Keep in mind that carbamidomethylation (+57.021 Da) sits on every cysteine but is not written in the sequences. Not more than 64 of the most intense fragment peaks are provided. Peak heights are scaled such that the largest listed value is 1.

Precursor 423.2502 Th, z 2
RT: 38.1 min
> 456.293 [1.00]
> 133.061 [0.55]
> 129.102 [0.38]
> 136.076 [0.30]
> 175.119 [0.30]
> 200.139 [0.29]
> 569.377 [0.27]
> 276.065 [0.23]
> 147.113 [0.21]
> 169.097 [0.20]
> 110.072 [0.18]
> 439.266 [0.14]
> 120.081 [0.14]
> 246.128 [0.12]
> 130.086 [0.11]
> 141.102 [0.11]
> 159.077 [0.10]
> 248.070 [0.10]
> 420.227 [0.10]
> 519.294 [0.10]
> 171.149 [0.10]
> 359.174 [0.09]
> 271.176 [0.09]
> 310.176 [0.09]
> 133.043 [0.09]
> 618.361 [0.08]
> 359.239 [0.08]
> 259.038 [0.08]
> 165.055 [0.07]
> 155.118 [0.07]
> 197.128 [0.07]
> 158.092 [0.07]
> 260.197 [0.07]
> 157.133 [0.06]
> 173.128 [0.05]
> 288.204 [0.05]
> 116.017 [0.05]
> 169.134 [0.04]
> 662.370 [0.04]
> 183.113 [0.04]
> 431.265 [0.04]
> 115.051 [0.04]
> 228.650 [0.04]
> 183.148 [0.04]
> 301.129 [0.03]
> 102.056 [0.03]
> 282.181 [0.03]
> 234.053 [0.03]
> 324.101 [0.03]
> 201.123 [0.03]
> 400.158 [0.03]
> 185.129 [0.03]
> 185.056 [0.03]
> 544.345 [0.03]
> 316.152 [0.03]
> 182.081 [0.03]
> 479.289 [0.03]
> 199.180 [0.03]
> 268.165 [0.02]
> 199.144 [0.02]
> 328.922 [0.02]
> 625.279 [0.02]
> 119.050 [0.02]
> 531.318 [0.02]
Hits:
  NIVVCIK (confidence 98%)
Modifications: only the fixed ones
Elemental formula: C37H68N10O10S
Precursor error: +2.1 ppm
Intensity explained: 22%
Backbone bonds with an ion: 5 of 6
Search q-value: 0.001
Ion assignments: 129.102 (y1-H2O), 130.086 (y1-NH3), 133.043 (immonium C(cam)), 147.113 (y1), 200.139 (a2), 260.197 (y2), 310.176 (b3-NH3), 420.227 (y3), 519.294 (y4), 618.361 (y5)

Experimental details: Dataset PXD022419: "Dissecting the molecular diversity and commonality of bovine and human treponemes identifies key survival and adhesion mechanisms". Sample conditions: material: cell pellet. Cleaved with trypsin. The mass spectrometer was Q Exactive.